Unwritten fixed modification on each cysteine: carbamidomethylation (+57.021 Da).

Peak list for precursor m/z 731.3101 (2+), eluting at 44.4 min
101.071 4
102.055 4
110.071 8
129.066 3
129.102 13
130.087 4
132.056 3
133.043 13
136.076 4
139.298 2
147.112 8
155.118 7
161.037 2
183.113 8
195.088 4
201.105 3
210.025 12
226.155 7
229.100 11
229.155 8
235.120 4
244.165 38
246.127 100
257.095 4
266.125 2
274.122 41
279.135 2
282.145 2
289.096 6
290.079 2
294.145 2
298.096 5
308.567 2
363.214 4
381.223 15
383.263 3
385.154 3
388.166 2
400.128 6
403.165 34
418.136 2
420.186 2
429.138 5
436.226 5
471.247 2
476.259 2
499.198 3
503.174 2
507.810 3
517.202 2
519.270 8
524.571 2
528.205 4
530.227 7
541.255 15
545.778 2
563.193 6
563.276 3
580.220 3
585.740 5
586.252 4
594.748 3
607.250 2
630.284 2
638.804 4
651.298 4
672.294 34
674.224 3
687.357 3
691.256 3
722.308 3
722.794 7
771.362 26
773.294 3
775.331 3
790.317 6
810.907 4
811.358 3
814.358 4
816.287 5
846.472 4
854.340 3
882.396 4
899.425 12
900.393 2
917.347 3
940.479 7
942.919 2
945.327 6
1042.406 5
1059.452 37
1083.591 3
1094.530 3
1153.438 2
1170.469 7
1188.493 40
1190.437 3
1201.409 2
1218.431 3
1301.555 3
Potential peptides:
1) CLECQVMCHPK (prob. 0.99)
Elemental formula: C58H96N18O18S4 | Calculated mass: 1460.6033 Da | Mass error: +1.6 ppm | Explained intensity: 73% | Bonds covered: 10 of 10 | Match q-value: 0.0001 | Protein: Citron Rho-interacting kinase (CIT, O14578) | Protein positions: 1392-1402 | Species: Homo sapiens | Order not fixed by the main ion series: none
Fragment assignments: imm. Q 101.071; imm. E 102.055; imm. H 110.071; y1-H2O 129.102; y1-NH3 130.087; a1 133.043; y1 147.112; y2-H2O 226.155; internal HP 235.120; y2 244.165; a2 246.127; b2 274.122; internal CQ 289.096; internal EC 290.079; internal CH 298.096; y3-H2O 363.214; y3 381.223; b3-H2O 385.154; internal CQV 388.166; internal ECQ-H2O 400.128; b3 403.165; internal ECQ 418.136; internal MCH 429.138; internal VMCH 528.205; y8++ 530.227; y4 541.255; b4 563.193; y9-H2O++ 585.740; y9++ 594.748; y10++ 651.298; y5 672.294; b5-NH3 674.224; b5 691.256; p-H2O++ 722.308; p-NH3++ 722.794; y6 771.362; b6-NH3 773.294; b6 790.317; y7-NH3 882.396; y7 899.425; y8 1059.452; y9-H2O 1170.469; y9 1188.493; b9-NH3 1201.409

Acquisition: Derived from Homo sapiens. Recorded for this sample: material: brain; extract: sarkosyl-insoluble fraction; method: label-free LC-MS/MS, Q Exactive Plus. Cleavage enzyme: trypsin. The peptide ions were fragmented by HCD.